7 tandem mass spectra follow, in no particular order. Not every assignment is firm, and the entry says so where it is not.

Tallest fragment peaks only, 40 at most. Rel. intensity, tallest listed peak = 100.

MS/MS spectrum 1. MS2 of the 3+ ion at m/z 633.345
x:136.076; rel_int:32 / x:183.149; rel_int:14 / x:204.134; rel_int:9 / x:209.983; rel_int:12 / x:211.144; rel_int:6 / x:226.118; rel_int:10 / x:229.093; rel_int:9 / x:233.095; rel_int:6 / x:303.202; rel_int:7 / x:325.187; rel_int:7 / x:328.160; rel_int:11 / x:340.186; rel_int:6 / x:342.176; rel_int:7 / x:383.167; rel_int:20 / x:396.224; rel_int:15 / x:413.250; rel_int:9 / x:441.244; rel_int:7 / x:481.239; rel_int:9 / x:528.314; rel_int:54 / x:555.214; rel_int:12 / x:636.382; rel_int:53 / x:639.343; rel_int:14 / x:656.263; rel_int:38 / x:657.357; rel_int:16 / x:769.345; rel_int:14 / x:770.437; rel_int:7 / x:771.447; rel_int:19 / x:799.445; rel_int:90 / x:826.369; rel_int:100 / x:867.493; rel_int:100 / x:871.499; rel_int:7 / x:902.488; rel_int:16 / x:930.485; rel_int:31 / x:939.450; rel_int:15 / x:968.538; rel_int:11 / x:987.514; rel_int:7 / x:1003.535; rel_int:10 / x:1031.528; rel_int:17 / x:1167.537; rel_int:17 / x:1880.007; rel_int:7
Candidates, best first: {"RPTLPAYMTPIEPQVGK": "confident"}
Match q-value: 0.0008
Order not fixed by the main ion series: R1-A6, P13-Q14, G16-K17
Annotated peaks:
x:136.076; rel_int:32; label:imm Y / x:183.149; rel_int:14; label:int. LP-CO / x:204.134; rel_int:9; label:y2 / x:209.983; rel_int:12; label:unknown / x:211.144; rel_int:6; label:int. LP / x:226.118; rel_int:10; label:int. PQ / x:229.093; rel_int:9; label:unknown / x:233.095; rel_int:6; label:int. MT / x:303.202; rel_int:7; label:y3 / x:325.187; rel_int:7; label:int. PQV / x:328.160; rel_int:11; label:unknown / x:340.186; rel_int:6; label:int. PIE / x:342.176; rel_int:7; label:unknown / x:383.167; rel_int:20; label:unknown / x:396.224; rel_int:15; label:unknown / x:413.250; rel_int:9; label:y4-H2O / x:441.244; rel_int:7; label:unknown / x:481.239; rel_int:9; label:unknown / x:528.314; rel_int:54; label:y5 / x:555.214; rel_int:12; label:unknown / x:636.382; rel_int:53; label:b6 / x:639.343; rel_int:14; label:y6-H2O / x:656.263; rel_int:38; label:unknown / x:657.357; rel_int:16; label:y6 / x:769.345; rel_int:14; label:unknown / x:770.437; rel_int:7; label:y7 / x:771.447; rel_int:19; label:a7 / x:799.445; rel_int:90; label:b7 / x:826.369; rel_int:100; label:unknown / x:867.493; rel_int:100; label:y8 / x:871.499; rel_int:7; label:unknown / x:902.488; rel_int:16; label:a8 / x:930.485; rel_int:31; label:b8 / x:939.450; rel_int:15; label:unknown / x:968.538; rel_int:11; label:y9 / x:987.514; rel_int:7; label:unknown / x:1003.535; rel_int:10; label:a9 / x:1031.528; rel_int:17; label:b9 / x:1167.537; rel_int:17; label:unknown / x:1880.007; rel_int:7; label:unknown

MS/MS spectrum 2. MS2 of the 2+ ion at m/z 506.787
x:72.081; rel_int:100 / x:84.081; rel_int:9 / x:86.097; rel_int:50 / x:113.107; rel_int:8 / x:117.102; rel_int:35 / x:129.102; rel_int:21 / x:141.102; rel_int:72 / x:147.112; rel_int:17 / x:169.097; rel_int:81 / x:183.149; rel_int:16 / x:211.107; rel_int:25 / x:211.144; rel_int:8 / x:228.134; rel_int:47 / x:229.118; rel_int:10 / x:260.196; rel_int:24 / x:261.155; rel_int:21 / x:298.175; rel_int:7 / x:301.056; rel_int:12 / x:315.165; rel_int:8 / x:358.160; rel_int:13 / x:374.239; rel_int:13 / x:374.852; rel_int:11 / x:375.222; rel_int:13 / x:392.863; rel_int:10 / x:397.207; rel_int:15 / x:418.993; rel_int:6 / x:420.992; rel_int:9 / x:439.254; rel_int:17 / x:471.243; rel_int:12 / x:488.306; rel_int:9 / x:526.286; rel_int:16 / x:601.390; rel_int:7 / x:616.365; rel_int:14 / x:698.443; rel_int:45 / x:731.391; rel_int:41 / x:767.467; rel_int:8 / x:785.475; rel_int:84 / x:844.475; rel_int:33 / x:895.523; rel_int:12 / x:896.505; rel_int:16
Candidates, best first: {"[Delta:H(2)C(2)]-AAIDLELNK": "fairly confident"}
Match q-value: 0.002
Order not fixed by the main ion series: A1-A2, L5-E6
Annotated peaks:
x:72.081; rel_int:100; label:unknown / x:84.081; rel_int:9; label:imm K-NH3 / x:86.097; rel_int:50; label:imm L/I / x:113.107; rel_int:8; label:unknown / x:117.102; rel_int:35; label:unknown / x:129.102; rel_int:21; label:y1-H2O / x:141.102; rel_int:72; label:a2 / x:147.112; rel_int:17; label:y1 / x:169.097; rel_int:81; label:b2 / x:183.149; rel_int:16; label:unknown / x:211.107; rel_int:25; label:unknown / x:211.144; rel_int:8; label:unknown / x:228.134; rel_int:47; label:unknown / x:229.118; rel_int:10; label:unknown / x:260.196; rel_int:24; label:unknown / x:261.155; rel_int:21; label:y2 / x:298.175; rel_int:7; label:unknown / x:301.056; rel_int:12; label:unknown / x:315.165; rel_int:8; label:unknown / x:358.160; rel_int:13; label:int. DLE / x:374.239; rel_int:13; label:y3 / x:374.852; rel_int:11; label:unknown / x:375.222; rel_int:13; label:unknown / x:392.863; rel_int:10; label:unknown / x:397.207; rel_int:15; label:b4 / x:418.993; rel_int:6; label:unknown / x:420.992; rel_int:9; label:unknown / x:439.254; rel_int:17; label:unknown / x:471.243; rel_int:12; label:int. IDLE / x:488.306; rel_int:9; label:unknown / x:526.286; rel_int:16; label:unknown / x:601.390; rel_int:7; label:unknown / x:616.365; rel_int:14; label:y5 / x:698.443; rel_int:45; label:unknown / x:731.391; rel_int:41; label:y6 / x:767.467; rel_int:8; label:unknown / x:785.475; rel_int:84; label:unknown / x:844.475; rel_int:33; label:y7 / x:895.523; rel_int:12; label:unknown / x:896.505; rel_int:16; label:unknown

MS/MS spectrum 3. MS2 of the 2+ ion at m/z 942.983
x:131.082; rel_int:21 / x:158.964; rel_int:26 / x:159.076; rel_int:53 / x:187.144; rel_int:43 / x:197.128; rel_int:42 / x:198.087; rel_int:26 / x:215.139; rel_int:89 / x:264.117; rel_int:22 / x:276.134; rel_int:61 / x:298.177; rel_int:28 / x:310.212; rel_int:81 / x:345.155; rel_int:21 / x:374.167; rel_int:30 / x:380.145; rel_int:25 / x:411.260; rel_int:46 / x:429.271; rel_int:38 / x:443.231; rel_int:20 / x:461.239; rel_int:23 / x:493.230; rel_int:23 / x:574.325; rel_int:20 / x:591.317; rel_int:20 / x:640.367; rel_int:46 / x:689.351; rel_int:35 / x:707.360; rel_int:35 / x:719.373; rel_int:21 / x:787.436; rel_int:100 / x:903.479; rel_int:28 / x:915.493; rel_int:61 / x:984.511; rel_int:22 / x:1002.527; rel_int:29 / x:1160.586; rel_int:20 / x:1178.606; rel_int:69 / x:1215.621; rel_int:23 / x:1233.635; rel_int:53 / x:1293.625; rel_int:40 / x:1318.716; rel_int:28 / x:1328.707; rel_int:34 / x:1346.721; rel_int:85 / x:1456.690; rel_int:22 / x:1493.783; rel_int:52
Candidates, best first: {"LTLTYDPVKDSLFQSAS": "confident"}
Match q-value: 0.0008
Order not fixed by the main ion series: L1-T2, L3-T4, P7-V8, K9-S11, S15-S17
Annotated peaks:
x:131.082; rel_int:21; label:unknown / x:158.964; rel_int:26; label:unknown / x:159.076; rel_int:53; label:y2-H2O / x:187.144; rel_int:43; label:a2 / x:197.128; rel_int:42; label:b2-H2O / x:198.087; rel_int:26; label:unknown / x:215.139; rel_int:89; label:b2 / x:264.117; rel_int:22; label:y3 / x:276.134; rel_int:61; label:int. FQ / x:298.177; rel_int:28; label:unknown / x:310.212; rel_int:81; label:b3-H2O / x:345.155; rel_int:21; label:unknown / x:374.167; rel_int:30; label:y4-H2O / x:380.145; rel_int:25; label:int. TYD / x:411.260; rel_int:46; label:b4-H2O / x:429.271; rel_int:38; label:b4 / x:443.231; rel_int:20; label:unknown / x:461.239; rel_int:23; label:unknown / x:493.230; rel_int:23; label:int. LTYD / x:574.325; rel_int:20; label:b5-H2O / x:591.317; rel_int:20; label:unknown / x:640.367; rel_int:46; label:int. PVKDSL / x:689.351; rel_int:35; label:b6-H2O / x:707.360; rel_int:35; label:b6 / x:719.373; rel_int:21; label:unknown / x:787.436; rel_int:100; label:unknown / x:903.479; rel_int:28; label:b8 / x:915.493; rel_int:61; label:unknown / x:984.511; rel_int:22; label:unknown / x:1002.527; rel_int:29; label:unknown / x:1160.586; rel_int:20; label:y11-H2O / x:1178.606; rel_int:69; label:y11 / x:1215.621; rel_int:23; label:b11-H2O / x:1233.635; rel_int:53; label:b11 / x:1293.625; rel_int:40; label:y12 / x:1318.716; rel_int:28; label:a12 / x:1328.707; rel_int:34; label:b12-H2O / x:1346.721; rel_int:85; label:b12 / x:1456.690; rel_int:22; label:y13 / x:1493.783; rel_int:52; label:b13

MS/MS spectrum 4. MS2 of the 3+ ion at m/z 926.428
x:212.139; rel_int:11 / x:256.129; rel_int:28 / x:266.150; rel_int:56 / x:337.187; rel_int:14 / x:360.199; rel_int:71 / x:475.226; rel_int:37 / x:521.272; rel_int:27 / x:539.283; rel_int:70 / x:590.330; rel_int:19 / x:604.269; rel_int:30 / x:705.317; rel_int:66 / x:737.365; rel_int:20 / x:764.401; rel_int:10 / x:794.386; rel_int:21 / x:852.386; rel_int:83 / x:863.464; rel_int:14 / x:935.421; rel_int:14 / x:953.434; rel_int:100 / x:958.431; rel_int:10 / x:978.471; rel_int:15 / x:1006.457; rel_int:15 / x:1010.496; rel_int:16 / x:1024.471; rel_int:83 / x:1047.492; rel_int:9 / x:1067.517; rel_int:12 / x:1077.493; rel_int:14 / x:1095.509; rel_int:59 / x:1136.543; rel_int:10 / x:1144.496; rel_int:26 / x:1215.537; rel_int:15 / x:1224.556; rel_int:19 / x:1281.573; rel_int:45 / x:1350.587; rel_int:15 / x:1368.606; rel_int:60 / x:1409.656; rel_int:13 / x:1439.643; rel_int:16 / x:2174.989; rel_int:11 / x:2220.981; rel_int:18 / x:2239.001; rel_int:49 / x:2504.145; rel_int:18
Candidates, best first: {"TTAPPAPGAVM[Oxidation]GPSSASGEAATFTEN[Deamidated]GQR": "confident"}
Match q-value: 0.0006
Order not fixed by the main ion series: T1-A3, P4-A6, P7-A9, P13-S15, G27-R29
Annotated peaks:
x:212.139; rel_int:11; label:unknown / x:256.129; rel_int:28; label:b3-H2O / x:266.150; rel_int:56; label:int. APP / x:337.187; rel_int:14; label:int. APPA / x:360.199; rel_int:71; label:y3 / x:475.226; rel_int:37; label:y4 / x:521.272; rel_int:27; label:b6-H2O / x:539.283; rel_int:70; label:b6 / x:590.330; rel_int:19; label:unknown / x:604.269; rel_int:30; label:y5 / x:705.317; rel_int:66; label:y6 / x:737.365; rel_int:20; label:unknown / x:764.401; rel_int:10; label:b9 / x:794.386; rel_int:21; label:unknown / x:852.386; rel_int:83; label:y7 / x:863.464; rel_int:14; label:b10 / x:935.421; rel_int:14; label:y8-H2O / x:953.434; rel_int:100; label:y8 / x:958.431; rel_int:10; label:unknown / x:978.471; rel_int:15; label:unknown / x:1006.457; rel_int:15; label:y9-H2O / x:1010.496; rel_int:16; label:b11 / x:1024.471; rel_int:83; label:y9 / x:1047.492; rel_int:9; label:unknown / x:1067.517; rel_int:12; label:b12 / x:1077.493; rel_int:14; label:y10-H2O / x:1095.509; rel_int:59; label:y10 / x:1136.543; rel_int:10; label:unknown / x:1144.496; rel_int:26; label:unknown / x:1215.537; rel_int:15; label:unknown / x:1224.556; rel_int:19; label:y11 / x:1281.573; rel_int:45; label:y12 / x:1350.587; rel_int:15; label:y13-H2O / x:1368.606; rel_int:60; label:y13 / x:1409.656; rel_int:13; label:unknown / x:1439.643; rel_int:16; label:y14 / x:2174.989; rel_int:11; label:y23-CH4SO / x:2220.981; rel_int:18; label:y23-H2O / x:2239.001; rel_int:49; label:y23 / x:2504.145; rel_int:18; label:y26

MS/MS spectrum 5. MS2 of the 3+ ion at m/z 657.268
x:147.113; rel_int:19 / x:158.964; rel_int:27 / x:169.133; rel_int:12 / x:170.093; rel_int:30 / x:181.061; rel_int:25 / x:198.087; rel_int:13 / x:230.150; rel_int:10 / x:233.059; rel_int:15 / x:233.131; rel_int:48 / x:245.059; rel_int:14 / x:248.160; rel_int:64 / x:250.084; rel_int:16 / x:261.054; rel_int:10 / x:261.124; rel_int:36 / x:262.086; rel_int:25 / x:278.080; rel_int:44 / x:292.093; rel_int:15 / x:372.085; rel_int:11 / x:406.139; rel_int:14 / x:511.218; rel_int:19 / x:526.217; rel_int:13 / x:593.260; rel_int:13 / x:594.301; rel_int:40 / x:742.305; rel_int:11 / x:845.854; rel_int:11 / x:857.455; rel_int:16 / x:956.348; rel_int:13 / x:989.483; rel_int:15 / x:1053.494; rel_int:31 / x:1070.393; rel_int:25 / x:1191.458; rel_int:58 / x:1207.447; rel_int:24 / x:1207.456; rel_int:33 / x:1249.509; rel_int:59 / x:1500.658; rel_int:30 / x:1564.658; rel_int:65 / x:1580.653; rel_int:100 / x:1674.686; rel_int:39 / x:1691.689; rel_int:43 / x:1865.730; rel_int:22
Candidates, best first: {"NM[Oxidation]QPYIHNDEADM[Dioxidation]DTK": "fairly confident"}
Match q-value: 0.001
Order not fixed by the main ion series: N1-M2, Y5-I6, D9-D12, M13-D14
Annotated peaks:
x:147.113; rel_int:19; label:y1 / x:158.964; rel_int:27; label:unknown / x:169.133; rel_int:12; label:unknown / x:170.093; rel_int:30; label:unknown / x:181.061; rel_int:25; label:unknown / x:198.087; rel_int:13; label:b2-CH4SO / x:230.150; rel_int:10; label:y2-H2O / x:233.059; rel_int:15; label:unknown / x:233.131; rel_int:48; label:unknown / x:245.059; rel_int:14; label:b2-NH3 / x:248.160; rel_int:64; label:y2 / x:250.084; rel_int:16; label:unknown / x:261.054; rel_int:10; label:unknown / x:261.124; rel_int:36; label:unknown / x:262.086; rel_int:25; label:b2 / x:278.080; rel_int:44; label:unknown / x:292.093; rel_int:15; label:unknown / x:372.085; rel_int:11; label:unknown / x:406.139; rel_int:14; label:unknown / x:511.218; rel_int:19; label:unknown / x:526.217; rel_int:13; label:y4 / x:593.260; rel_int:13; label:unknown / x:594.301; rel_int:40; label:unknown / x:742.305; rel_int:11; label:y12(2+) / x:845.854; rel_int:11; label:y14-H2O(2+) / x:857.455; rel_int:16; label:unknown / x:956.348; rel_int:13; label:y8 / x:989.483; rel_int:15; label:unknown / x:1053.494; rel_int:31; label:unknown / x:1070.393; rel_int:25; label:y9 / x:1191.458; rel_int:58; label:unknown / x:1207.447; rel_int:24; label:unknown / x:1207.456; rel_int:33; label:y10 / x:1249.509; rel_int:59; label:unknown / x:1500.658; rel_int:30; label:unknown / x:1564.658; rel_int:65; label:unknown / x:1580.653; rel_int:100; label:y13 / x:1674.686; rel_int:39; label:unknown / x:1691.689; rel_int:43; label:y14-NH3 / x:1865.730; rel_int:22; label:unknown

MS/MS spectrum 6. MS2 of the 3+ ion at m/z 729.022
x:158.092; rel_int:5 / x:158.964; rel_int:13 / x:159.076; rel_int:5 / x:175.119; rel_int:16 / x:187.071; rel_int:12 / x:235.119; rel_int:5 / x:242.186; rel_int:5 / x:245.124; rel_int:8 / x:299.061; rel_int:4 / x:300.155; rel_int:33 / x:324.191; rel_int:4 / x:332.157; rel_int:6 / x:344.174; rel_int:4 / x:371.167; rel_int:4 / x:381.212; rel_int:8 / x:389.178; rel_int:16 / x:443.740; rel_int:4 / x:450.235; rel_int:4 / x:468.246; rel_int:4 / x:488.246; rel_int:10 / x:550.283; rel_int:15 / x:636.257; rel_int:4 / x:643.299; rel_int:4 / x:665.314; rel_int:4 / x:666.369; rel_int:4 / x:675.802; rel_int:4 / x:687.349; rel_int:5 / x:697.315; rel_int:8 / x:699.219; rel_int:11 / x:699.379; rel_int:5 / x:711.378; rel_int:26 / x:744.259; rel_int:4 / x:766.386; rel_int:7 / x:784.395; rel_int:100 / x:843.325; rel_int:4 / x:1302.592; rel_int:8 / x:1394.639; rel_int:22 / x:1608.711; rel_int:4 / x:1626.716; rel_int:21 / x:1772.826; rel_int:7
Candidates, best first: {"DALIKW[Oxidation]TNDDNVPHSATSGK": "doubtful"}
Annotated peaks:
x:158.092; rel_int:5; label:unknown / x:158.964; rel_int:13; label:unknown / x:159.076; rel_int:5; label:a2 / x:175.119; rel_int:16; label:unknown / x:187.071; rel_int:12; label:b2 / x:235.119; rel_int:5; label:int. PH / x:242.186; rel_int:5; label:int. IK / x:245.124; rel_int:8; label:unknown / x:299.061; rel_int:4; label:unknown / x:300.155; rel_int:33; label:b3 / x:324.191; rel_int:4; label:unknown / x:332.157; rel_int:6; label:unknown / x:344.174; rel_int:4; label:y7(2+) / x:371.167; rel_int:4; label:unknown / x:381.212; rel_int:8; label:unknown / x:389.178; rel_int:16; label:unknown / x:443.740; rel_int:4; label:unknown / x:450.235; rel_int:4; label:unknown / x:468.246; rel_int:4; label:unknown / x:488.246; rel_int:10; label:unknown / x:550.283; rel_int:15; label:y6 / x:636.257; rel_int:4; label:unknown / x:643.299; rel_int:4; label:unknown / x:665.314; rel_int:4; label:unknown / x:666.369; rel_int:4; label:unknown / x:675.802; rel_int:4; label:unknown / x:687.349; rel_int:5; label:unknown / x:697.315; rel_int:8; label:unknown / x:699.219; rel_int:11; label:unknown / x:699.379; rel_int:5; label:unknown / x:711.378; rel_int:26; label:unknown / x:744.259; rel_int:4; label:unknown / x:766.386; rel_int:7; label:y8-H2O / x:784.395; rel_int:100; label:y8 / x:843.325; rel_int:4; label:unknown / x:1302.592; rel_int:8; label:b11 / x:1394.639; rel_int:22; label:unknown / x:1608.711; rel_int:4; label:unknown / x:1626.716; rel_int:21; label:y15-H2O / x:1772.826; rel_int:7; label:y16

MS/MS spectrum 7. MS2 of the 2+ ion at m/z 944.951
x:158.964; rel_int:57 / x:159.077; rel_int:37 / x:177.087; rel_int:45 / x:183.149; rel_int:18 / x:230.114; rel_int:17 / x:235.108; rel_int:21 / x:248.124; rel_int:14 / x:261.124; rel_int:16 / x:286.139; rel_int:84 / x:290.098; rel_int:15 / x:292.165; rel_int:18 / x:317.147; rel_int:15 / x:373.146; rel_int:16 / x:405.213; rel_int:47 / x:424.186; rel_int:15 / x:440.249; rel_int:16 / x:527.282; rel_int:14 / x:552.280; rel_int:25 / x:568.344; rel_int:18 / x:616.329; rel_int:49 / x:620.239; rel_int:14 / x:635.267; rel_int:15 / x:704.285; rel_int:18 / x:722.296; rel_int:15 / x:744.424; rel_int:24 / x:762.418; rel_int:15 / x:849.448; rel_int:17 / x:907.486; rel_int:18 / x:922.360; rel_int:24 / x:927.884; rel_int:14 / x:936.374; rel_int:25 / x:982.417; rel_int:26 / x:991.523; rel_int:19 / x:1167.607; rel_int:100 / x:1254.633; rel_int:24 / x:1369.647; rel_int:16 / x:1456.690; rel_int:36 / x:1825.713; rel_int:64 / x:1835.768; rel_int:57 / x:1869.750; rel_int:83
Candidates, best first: {"LGDFSDSPYYKPISAASA": "confident"}
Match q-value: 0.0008
Order not fixed by the main ion series: L1-D3, P8-Y9, P12-A15, S17-A18
Annotated peaks:
x:158.964; rel_int:57; label:unknown / x:159.077; rel_int:37; label:y2-H2O / x:177.087; rel_int:45; label:y2 / x:183.149; rel_int:18; label:unknown / x:230.114; rel_int:17; label:y3-H2O / x:235.108; rel_int:21; label:int. FS / x:248.124; rel_int:14; label:y3 / x:261.124; rel_int:16; label:int. PY / x:286.139; rel_int:84; label:b3 / x:290.098; rel_int:15; label:int. SDS / x:292.165; rel_int:18; label:int. YK / x:317.147; rel_int:15; label:int. SAAS / x:373.146; rel_int:16; label:unknown / x:405.213; rel_int:47; label:unknown / x:424.186; rel_int:15; label:int. PYY / x:440.249; rel_int:16; label:int. PISAA / x:527.282; rel_int:14; label:int. PISAAS / x:552.280; rel_int:25; label:int. PYYK / x:568.344; rel_int:18; label:unknown / x:616.329; rel_int:49; label:y7 / x:620.239; rel_int:14; label:unknown / x:635.267; rel_int:15; label:b6 / x:704.285; rel_int:18; label:b7-H2O / x:722.296; rel_int:15; label:b7 / x:744.424; rel_int:24; label:y8 / x:762.418; rel_int:15; label:int. PYYKPI / x:849.448; rel_int:17; label:unknown / x:907.486; rel_int:18; label:y9 / x:922.360; rel_int:24; label:unknown / x:927.884; rel_int:14; label:unknown / x:936.374; rel_int:25; label:unknown / x:982.417; rel_int:26; label:b9 / x:991.523; rel_int:19; label:unknown / x:1167.607; rel_int:100; label:y11 / x:1254.633; rel_int:24; label:y12 / x:1369.647; rel_int:16; label:y13 / x:1456.690; rel_int:36; label:y14 / x:1825.713; rel_int:64; label:unknown / x:1835.768; rel_int:57; label:unknown / x:1869.750; rel_int:83; label:unknown

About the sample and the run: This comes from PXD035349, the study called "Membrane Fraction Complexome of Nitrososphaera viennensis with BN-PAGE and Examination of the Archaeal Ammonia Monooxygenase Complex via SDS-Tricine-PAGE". Species sampled: Nitrososphaera viennensis EN76. Proteins were digested with trypsin. Instrument = Q Exactive HF. Charge deconvolution was applied to those fragments whose charge was readable.